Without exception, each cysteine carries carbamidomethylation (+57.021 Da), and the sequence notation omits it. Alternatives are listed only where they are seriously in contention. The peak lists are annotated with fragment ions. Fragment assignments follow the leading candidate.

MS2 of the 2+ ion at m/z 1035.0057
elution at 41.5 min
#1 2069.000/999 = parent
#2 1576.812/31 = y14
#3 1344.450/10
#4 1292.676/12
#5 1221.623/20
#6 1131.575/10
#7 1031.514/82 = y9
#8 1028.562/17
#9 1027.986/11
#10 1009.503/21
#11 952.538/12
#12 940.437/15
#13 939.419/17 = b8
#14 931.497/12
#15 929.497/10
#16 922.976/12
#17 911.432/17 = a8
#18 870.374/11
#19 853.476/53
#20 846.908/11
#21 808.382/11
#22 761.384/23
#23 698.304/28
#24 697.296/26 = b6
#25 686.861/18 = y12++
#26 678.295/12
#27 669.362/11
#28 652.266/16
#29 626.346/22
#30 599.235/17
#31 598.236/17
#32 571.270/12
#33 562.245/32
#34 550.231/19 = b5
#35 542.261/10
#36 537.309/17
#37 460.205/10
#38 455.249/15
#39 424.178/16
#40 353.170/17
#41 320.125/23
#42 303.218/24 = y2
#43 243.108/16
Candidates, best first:
  MFVDGFLEVGDVAEQEKR	90%
Modifications: none; Precursor error: +1.6 ppm; Bond coverage: 6 of 17; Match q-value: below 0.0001; Source protein: Heat-inducible transcription repressor HrcA (hrcA, B8GXP3)

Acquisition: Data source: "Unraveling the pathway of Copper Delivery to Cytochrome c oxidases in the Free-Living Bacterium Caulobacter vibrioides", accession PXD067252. The sample was prepared from Caulobacter vibrioides NA1000. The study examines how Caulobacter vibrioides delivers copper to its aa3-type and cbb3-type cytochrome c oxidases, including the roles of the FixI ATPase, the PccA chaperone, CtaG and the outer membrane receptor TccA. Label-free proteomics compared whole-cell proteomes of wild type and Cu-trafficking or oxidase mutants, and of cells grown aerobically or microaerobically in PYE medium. Recorded for this sample: strain: NA1000; material: whole cells. Digest: trypsin. Instrument | timsTOF Pro.